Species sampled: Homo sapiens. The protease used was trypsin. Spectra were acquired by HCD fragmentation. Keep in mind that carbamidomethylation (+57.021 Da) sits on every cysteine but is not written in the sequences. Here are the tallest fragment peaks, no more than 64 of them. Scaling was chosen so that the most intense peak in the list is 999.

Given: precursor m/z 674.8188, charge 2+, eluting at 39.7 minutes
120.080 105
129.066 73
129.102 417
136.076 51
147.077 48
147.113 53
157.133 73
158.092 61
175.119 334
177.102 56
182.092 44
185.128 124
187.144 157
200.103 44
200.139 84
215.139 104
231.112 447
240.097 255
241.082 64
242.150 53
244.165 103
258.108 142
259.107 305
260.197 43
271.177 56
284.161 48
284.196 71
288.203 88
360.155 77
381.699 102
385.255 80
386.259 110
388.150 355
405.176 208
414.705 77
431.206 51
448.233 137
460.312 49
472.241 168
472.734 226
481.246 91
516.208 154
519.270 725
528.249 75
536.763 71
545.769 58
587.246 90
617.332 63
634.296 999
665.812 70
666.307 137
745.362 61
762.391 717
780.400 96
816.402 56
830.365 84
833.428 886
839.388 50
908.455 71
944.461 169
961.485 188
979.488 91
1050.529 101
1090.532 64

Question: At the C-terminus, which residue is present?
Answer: R, arginine.

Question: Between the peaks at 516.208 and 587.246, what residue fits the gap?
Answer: Delta = 71.038; match: alanine (A) (residue mass 71.037).

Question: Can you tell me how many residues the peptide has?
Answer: Its length is 11 residues.

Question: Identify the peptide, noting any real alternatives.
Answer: (pyro)-QFEQAKDACLR (99%)

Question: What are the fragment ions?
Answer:
120.080: imm(F)
158.092: y1-NH3
175.119: y1
200.103: int. QA
200.139: int. AK
231.112: a2
240.097: int. EQ-H2O
258.108: int. EQ
259.107: b2
271.177: y2-NH3
288.203: y2
360.155: a3
381.699: y6²⁺
388.150: b3
405.176: int. FEQ
431.206: y3-NH3
448.233: y3
472.241: y8-H2O²⁺
472.734: y8-NH3²⁺
481.246: y8²⁺
516.208: b4
519.270: y4
536.763: y9-H2O²⁺
545.769: y9²⁺
587.246: b5
634.296: y5
665.812: precursor-H2O²⁺
666.307: precursor-NH3²⁺
745.362: y6-NH3
762.391: y6
816.402: y7-NH3
830.365: b7
833.428: y7
944.461: y8-NH3
961.485: y8
1090.532: y9

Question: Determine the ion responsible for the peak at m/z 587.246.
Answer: It is b5 at m/z 587.246: the first 5 residues (QFEQA), charge 1+.

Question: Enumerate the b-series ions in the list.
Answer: b2, b3, b4, b5 and b7.